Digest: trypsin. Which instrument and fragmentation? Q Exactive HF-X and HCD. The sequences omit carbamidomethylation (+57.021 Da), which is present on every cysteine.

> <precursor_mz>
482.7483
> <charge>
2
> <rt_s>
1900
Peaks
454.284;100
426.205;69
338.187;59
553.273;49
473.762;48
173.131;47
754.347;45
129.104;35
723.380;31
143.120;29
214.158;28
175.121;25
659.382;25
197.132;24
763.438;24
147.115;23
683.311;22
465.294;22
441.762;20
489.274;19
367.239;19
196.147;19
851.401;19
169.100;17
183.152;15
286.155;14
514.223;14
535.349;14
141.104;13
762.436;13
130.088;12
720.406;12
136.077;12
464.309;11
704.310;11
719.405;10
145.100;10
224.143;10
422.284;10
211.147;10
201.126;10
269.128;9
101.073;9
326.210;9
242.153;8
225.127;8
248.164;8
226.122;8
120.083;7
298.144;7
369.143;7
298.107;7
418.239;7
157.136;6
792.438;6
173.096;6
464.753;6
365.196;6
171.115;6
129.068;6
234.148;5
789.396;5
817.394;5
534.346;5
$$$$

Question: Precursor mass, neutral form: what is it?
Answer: Multiplying (m/z − 1.00728) by 2 gives a neutral mass of 963.482 Da.

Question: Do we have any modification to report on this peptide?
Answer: No, none.

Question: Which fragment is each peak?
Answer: 136.077 (immonium Y); 175.121 (y1); 183.152 (a2); 211.147 (b2); 298.144 (internal PAE); 338.187 (y2); 426.205 (y7++); 514.223 (internal PAETD); 683.311 (y5); 754.347 (y6); 851.401 (y7)

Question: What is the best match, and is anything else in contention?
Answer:
- LPAETDYR 99%

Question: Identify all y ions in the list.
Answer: y1, y2, y5, y6 and y7.

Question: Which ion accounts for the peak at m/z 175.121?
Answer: m/z 175.121, ion y1, the last residue (R), charge 1+.